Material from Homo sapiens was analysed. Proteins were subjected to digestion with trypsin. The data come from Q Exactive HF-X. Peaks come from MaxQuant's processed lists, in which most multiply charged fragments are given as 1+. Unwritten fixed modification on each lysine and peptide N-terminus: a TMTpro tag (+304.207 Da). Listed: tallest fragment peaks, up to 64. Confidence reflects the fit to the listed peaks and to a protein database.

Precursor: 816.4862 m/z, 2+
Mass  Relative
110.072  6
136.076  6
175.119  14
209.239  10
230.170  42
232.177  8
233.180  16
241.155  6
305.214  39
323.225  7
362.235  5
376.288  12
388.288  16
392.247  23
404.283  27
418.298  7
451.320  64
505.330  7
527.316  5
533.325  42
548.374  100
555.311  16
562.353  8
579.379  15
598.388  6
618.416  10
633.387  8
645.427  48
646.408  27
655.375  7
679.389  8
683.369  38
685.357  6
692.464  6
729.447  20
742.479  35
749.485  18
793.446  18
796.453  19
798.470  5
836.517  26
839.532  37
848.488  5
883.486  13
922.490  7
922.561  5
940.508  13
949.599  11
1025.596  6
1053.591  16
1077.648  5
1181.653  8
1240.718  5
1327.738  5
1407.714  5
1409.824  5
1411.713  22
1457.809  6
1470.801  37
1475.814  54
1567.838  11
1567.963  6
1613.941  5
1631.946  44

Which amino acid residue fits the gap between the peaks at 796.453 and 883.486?
For a gap of 87.033, the match is serine (S), with residue mass 87.032.

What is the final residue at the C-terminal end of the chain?
K, that is, lysine.

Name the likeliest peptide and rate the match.
SYQLSGLQK
Conf.: secure, 99%
Not ruled out: none

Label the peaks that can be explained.
451.320	y1
305.214	cleaved tag
683.369	b3
836.517	y5
392.247	b1
796.453	b4
749.485	y4
1053.591	b7
555.311	b2
579.379	y2
883.486	b5
940.508	b6
949.599	y6
562.353	y2-NH3
1181.653	b8
655.375	a3
922.490	b6-H2O
136.076	Imm-Y
1025.596	a7
692.464	y3
527.316	a2
1240.718	y8

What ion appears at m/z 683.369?
The signal at m/z 683.369 is annotated b3: the first 3 residues (SYQ), charge 1+.

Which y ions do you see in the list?
y1, y2, y3, y4, y5, y6 and y8.

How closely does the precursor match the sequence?
Calculation gives m/z 816.4843, hence an error of +2.4 ppm.